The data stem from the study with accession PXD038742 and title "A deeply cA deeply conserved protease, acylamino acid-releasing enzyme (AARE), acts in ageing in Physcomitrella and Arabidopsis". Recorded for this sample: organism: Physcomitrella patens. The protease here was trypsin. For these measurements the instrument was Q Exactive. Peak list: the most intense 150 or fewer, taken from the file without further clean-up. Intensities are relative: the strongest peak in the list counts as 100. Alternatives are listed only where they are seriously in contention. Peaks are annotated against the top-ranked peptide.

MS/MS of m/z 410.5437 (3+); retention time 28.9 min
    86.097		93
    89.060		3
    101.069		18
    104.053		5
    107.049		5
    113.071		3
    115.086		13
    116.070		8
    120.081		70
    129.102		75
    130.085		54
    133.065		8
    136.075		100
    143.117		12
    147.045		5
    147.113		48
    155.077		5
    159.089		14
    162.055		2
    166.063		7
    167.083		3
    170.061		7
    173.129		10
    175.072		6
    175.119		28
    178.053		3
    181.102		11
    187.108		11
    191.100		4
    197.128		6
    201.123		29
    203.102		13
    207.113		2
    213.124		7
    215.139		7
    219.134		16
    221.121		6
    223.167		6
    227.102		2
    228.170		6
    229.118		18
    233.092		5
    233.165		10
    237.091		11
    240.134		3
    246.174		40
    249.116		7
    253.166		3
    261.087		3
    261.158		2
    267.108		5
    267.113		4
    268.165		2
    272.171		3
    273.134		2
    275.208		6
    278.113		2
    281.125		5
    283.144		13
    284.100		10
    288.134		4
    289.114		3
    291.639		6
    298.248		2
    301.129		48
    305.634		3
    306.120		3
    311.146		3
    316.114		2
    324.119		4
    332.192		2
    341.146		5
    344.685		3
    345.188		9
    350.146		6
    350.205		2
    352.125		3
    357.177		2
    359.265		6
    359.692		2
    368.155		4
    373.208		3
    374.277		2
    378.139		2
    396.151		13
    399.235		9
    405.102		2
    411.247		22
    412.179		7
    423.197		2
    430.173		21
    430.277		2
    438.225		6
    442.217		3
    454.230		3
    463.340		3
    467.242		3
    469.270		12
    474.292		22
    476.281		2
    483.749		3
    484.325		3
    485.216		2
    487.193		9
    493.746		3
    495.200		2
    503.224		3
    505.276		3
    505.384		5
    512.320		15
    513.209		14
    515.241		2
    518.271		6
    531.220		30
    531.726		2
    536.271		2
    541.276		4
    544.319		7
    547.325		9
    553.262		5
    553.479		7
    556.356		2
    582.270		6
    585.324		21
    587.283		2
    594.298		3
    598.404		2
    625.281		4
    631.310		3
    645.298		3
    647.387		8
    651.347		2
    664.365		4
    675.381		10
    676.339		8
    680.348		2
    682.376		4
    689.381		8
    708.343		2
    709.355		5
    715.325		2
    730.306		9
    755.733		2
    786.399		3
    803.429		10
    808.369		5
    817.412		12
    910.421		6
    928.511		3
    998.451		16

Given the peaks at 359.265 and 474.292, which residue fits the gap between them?
Peak-to-peak difference 115.027; matches aspartate (D), residue mass 115.027.

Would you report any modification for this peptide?
No modification to report.

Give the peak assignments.
147.11,y1 +K
359.27,y3 +IV
474.29,y4 +D
350.21,y6^2 +PQ
301.13,b2 +YH
430.17,b3 +E
531.22,b4 +T
129.10,y1-H2O
130.09,y1-NH3
228.17,y2-H2O
585.32,y5-NH3
682.38,y6-NH3
513.21,b4-H2O
305.63,b5-H2O^2
273.13,a2
503.22,a4
341.15,internal-PQD
350.15,internal-HET-H2O
357.18,internal-QDI
368.16,internal-HET
454.23,internal-PQDI
86.10,L/I immonium
136.08,Y immonium

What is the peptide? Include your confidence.
* YHETPQDIVK (confidence 99%)

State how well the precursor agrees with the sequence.
m/z (calc) = 410.5435; error = +0.4 ppm.

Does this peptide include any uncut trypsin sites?
None present.

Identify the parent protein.
Plastid ribosomal protein S21 (LOC112287790, A9RWC0, Physcomitrium patens), residues 117 to 126 (other genes whose proteins hold it: 1).